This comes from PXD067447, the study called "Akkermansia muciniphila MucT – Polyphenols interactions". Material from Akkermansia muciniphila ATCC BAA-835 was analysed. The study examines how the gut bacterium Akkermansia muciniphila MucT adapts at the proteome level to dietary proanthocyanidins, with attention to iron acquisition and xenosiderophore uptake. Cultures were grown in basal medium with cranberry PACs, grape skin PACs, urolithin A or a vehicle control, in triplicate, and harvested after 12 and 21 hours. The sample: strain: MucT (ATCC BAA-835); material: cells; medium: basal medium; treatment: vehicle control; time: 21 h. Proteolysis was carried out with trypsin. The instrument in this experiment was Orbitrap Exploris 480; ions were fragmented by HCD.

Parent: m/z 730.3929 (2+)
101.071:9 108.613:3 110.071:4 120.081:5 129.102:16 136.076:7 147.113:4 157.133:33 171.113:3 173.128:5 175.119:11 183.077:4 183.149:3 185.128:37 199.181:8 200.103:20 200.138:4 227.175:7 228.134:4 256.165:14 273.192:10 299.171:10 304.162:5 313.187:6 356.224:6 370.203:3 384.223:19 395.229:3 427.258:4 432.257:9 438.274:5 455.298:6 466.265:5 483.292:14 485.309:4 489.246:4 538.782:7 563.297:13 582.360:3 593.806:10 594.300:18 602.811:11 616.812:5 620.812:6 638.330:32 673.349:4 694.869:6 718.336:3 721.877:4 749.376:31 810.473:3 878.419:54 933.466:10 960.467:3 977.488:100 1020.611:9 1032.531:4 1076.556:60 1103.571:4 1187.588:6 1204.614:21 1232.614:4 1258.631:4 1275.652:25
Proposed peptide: ALAQVVEWMKER (secure)
PTMs: none; Precursor error: +4.1 ppm; Intensity explained: 80%; Bonds covered: 11 of 11; From protein: dITP/XTP pyrophosphatase (Amuc_0959, B2UQQ6); Neutral mass: 1458.771 Da; Residues the ladder does not order: none
Ion assignments:
101.071 9 Q immonium
108.613 3 unknown
110.071 4 unknown
120.081 5 unknown
129.102 16 unknown
136.076 7 unknown
147.113 4 unknown
157.133 33 a2
171.113 3 unknown
173.128 5 unknown
175.119 11 y1
183.077 4 unknown
183.149 3 unknown
185.128 37 b2
199.181 8 unknown
200.103 20 internal AQ
200.138 4 internal QV-CO
227.175 7 unknown
228.134 4 internal QV
256.165 14 b3
273.192 10 unknown
299.171 10 internal AQV
304.162 5 y2
313.187 6 internal LAQ
356.224 6 unknown
370.203 3 unknown
384.223 19 b4
395.229 3 unknown
427.258 4 unknown
432.257 9 y3
438.274 5 unknown
455.298 6 a5
466.265 5 b5-NH3
483.292 14 b5
485.309 4 unknown
489.246 4 y7++
538.782 7 y8++
563.297 13 y4
582.360 3 b6
593.806 10 y9-H2O++
594.300 18 y9-NH3++
602.811 11 y9++
616.812 5 unknown
620.812 6 unknown
638.330 32 y10++
673.349 4 unknown
694.869 6 y11++
718.336 3 unknown
721.877 4 precursor-NH3++
749.376 31 y5
810.473 3 unknown
878.419 54 y6
933.466 10 unknown
960.467 3 y7-NH3
977.488 100 y7
1020.611 9 unknown
1032.531 4 unknown
1076.556 60 y8
1103.571 4 unknown
1187.588 6 y9-NH3
1204.614 21 y9
1232.614 4 unknown
1258.631 4 y10-NH3
1275.652 25 y10